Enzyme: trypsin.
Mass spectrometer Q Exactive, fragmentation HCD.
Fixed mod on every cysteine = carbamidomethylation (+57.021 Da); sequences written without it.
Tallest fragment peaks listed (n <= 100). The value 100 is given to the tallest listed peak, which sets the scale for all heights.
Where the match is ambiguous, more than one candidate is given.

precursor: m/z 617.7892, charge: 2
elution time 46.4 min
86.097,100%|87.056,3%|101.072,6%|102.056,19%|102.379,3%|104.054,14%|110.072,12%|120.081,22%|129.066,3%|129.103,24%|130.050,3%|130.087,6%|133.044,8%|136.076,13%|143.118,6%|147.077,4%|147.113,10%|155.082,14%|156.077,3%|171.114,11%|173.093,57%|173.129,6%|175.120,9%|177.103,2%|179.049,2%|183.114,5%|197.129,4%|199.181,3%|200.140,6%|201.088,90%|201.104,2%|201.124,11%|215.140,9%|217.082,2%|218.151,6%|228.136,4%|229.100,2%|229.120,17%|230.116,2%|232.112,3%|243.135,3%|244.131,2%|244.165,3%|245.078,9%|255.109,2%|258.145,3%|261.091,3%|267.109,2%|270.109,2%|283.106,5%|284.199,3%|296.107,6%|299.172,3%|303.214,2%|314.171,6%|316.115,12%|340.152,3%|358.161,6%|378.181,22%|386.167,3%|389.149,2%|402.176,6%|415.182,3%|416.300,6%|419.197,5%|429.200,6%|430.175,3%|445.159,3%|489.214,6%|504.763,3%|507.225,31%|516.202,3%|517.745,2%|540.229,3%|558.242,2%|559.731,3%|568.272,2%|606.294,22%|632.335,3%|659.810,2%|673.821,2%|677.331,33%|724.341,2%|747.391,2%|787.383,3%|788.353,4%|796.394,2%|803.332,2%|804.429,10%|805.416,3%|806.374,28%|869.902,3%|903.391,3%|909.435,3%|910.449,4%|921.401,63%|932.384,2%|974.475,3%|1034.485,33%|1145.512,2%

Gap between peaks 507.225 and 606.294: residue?
Subtraction gives 99.069, which matches the residue mass of valine (V) (99.068).

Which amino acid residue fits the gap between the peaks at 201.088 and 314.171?
gap=113.083; residue=leucine or isoleucine (L/I); residue mass=113.084

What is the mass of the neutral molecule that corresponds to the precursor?
Taking the proton mass 1.00728 off the m/z and then multiplying by 2 gives 1233.564 Da.

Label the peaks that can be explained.
147.11 y1 +K
218.15 y2 +A
378.18 y3 +C
507.23 y4 +E
606.29 y5 +V
677.33 y6 +A
806.37 y7 +E
921.40 y8 +D
1034.49 y9 +I
517.75 y9++
201.09 b2 +AE
314.17 b3 +I
429.20 b4 +D
558.24 b5 +E
129.10 y1-H2O
130.09 y1-NH3
200.14 y2-H2O
201.12 y2-NH3
489.21 y4-H2O
903.39 y8-H2O
1145.51 y10-H2O
540.23 b5-H2O
173.09 a2
143.12 internal AV-CO
171.11 internal AV
215.14 internal EI-CO
217.08 internal DE-CO
229.12 internal ID
243.14 internal EI
245.08 internal DE
316.12 internal DEA
340.15 internal EID-H2O
358.16 internal EID
389.15 internal VEC
415.18 internal DEAV
86.10 Imm-L/I
102.06 Imm-E
133.04 Imm-C(cam)

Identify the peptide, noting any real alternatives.
AEIDEAVECAK, probability 0.99

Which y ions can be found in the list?
y1, y2, y3, y4, y5, y6, y7, y8 and y9.